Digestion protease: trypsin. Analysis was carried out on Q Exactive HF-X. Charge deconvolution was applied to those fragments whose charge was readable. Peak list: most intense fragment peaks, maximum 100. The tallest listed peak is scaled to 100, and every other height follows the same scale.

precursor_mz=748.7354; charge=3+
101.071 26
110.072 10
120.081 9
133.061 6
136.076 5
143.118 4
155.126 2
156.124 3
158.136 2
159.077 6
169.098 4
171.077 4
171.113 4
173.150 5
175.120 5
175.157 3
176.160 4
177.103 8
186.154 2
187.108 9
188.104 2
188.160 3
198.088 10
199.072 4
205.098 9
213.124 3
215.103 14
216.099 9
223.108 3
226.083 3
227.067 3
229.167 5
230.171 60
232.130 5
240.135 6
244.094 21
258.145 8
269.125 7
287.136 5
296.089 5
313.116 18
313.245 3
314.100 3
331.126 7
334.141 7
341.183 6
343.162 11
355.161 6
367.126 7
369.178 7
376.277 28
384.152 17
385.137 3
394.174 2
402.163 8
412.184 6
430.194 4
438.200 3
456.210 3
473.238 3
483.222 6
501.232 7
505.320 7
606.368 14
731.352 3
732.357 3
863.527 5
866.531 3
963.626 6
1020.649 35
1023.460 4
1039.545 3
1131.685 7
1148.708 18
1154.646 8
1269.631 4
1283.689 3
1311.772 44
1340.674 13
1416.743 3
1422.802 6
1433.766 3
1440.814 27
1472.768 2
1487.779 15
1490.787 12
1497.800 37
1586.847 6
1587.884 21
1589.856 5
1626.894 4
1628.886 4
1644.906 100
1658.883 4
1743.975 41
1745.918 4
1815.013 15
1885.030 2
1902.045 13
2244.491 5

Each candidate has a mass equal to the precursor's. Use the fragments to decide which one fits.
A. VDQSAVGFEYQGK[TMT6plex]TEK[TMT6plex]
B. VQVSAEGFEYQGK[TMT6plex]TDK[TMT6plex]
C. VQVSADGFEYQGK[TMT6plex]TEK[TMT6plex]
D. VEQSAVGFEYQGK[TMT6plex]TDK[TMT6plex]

It's A: VDQSAVGFEYQGK[TMT6plex]TEK[TMT6plex].

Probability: 0.99
Peaks accounted for: 1644.906: y10+, 230.171: intact tag, 1311.772: y7+, 1743.975: y11+, 1020.649: y5+, 376.277: y1+, 1440.814: y8+, 101.071: immonium Q, 1587.884: y9+, 244.094: int DQ, 1148.708: y6+, 313.116: int DQS-H2O, 1815.013: y12+, 215.103: b2+, 606.368: y3+, 1902.045: y13+, 343.162: b3+, 198.088: int QS-H2O, 120.081: immonium F, 187.108: a2+, 216.099: int QS, 205.098: int GF, 258.145: int SAV, 402.163: int DQSA, 177.103: int GF-CO, 501.232: b5+, 505.320: y2+, 269.125: int QSA-H2O, 331.126: int DQS, 334.141: int GFE, 1131.685: y6-NH3+, 159.077: int SA, 240.135: int SAV-H2O, 1422.802: y8-H2O+, 483.222: b5-H2O+, 963.626: y4+, 412.184: b4-H2O+, 287.136: int QSA, 136.076: immonium Y, 143.118: int AV-CO, 1626.894: y10-H2O+, 430.194: b4+, 171.113: int AV, 473.238: a5+, 188.104: int QS-CO, 1885.030: y13-NH3+